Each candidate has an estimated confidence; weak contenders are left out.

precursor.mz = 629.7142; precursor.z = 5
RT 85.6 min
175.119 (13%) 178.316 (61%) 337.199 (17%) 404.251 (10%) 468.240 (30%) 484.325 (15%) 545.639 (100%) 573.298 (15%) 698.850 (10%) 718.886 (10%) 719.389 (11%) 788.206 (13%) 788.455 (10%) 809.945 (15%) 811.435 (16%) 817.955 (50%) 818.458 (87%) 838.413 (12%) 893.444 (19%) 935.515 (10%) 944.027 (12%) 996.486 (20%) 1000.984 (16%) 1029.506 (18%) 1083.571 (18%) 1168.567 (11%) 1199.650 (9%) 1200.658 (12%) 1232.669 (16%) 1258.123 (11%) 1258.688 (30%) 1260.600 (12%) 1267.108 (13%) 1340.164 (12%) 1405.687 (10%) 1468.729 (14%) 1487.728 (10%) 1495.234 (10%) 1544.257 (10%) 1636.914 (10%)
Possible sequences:
1. RYMMIVDPAISSSGPAGSYRPYDEGLRR	60%
2. anything else	40%
Peak assignments: {"468.240": "c3", "996.486": "c27+++", "893.444": "z25+++", "337.199": "c2", "1000.984": "c19++", "811.435": "c6", "573.298": "z9++", "1468.729": "y12", "175.119": "y1", "838.413": "y15-H2O++"}

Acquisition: The sample is from Homo sapiens. The sample: method: Orbitrap Fusion Lumos, trypsin digest, EThcD. Peptides were generated by digestion with trypsin. Peptides were fragmented with EThcD.